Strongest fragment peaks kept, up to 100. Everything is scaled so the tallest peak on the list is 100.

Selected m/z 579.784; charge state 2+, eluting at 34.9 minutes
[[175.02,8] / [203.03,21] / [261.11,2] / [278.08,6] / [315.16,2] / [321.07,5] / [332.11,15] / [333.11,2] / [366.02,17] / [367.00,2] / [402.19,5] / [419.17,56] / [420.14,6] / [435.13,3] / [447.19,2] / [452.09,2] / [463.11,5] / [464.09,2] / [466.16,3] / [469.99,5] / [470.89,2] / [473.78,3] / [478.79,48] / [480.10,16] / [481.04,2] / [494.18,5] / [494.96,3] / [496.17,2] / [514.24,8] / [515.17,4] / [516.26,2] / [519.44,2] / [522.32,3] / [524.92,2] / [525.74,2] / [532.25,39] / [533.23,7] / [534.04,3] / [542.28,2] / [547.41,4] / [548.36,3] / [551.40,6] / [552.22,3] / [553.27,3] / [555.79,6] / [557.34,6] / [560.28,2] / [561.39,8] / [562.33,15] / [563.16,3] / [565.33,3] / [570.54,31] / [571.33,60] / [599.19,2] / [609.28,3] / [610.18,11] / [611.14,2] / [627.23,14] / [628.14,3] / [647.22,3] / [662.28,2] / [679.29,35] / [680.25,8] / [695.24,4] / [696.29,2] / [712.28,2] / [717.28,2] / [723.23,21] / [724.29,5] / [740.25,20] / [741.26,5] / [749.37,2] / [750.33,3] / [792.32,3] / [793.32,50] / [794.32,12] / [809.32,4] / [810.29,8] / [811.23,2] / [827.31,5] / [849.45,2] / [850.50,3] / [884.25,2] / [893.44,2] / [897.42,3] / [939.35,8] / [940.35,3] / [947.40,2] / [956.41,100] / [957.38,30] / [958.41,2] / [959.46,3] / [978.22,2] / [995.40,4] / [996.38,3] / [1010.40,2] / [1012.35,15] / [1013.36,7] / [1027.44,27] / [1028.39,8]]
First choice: MAYNFLSGQK [near certain, 99%]
Mods: none | Monoisotopic mass: 1157.5539 Da | Explained intensity: 73% | Bonds covered: 9 of 9 | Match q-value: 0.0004 | Residues the ladder does not order: none
Marked peaks:
332.11 y3
419.17 y4
532.25 y5
679.29 y6
793.32 y7
956.41 y8
478.79 y8 2+
1027.44 y9
203.03 b2
366.02 b3
480.10 b4
627.23 b5
740.25 b6
827.31 b7
884.25 b8
1012.35 b9
662.28 y6-NH3
939.35 y8-NH3
1010.40 y9-NH3
463.11 b4-NH3
610.18 b5-NH3
723.23 b6-NH3
809.32 b7-H2O
810.29 b7-NH3
995.40 b9-NH3
175.02 a2
452.09 a4
570.54 parent-H2O 2+
367.00 b3 isotope
420.14 y4 isotope
481.04 b4 isotope
533.23 y5 isotope
611.14 b5-NH3 isotope
628.14 b5 isotope
680.25 y6 isotope
724.29 b6-NH3 isotope
741.26 b6 isotope
794.32 y7 isotope
811.23 b7-NH3 isotope
940.35 y8-NH3 isotope
957.38 y8 isotope
1013.36 b9 isotope
1028.39 y9 isotope

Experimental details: Conditions of this sample: run type: standard; material: synthetic tryptic peptide pool. MS2 spectra: CID, acquired on Orbitrap Fusion ETD. Low-resolution MS/MS; allow 0.5 m/z on fragment masses. Source: synthetic peptides.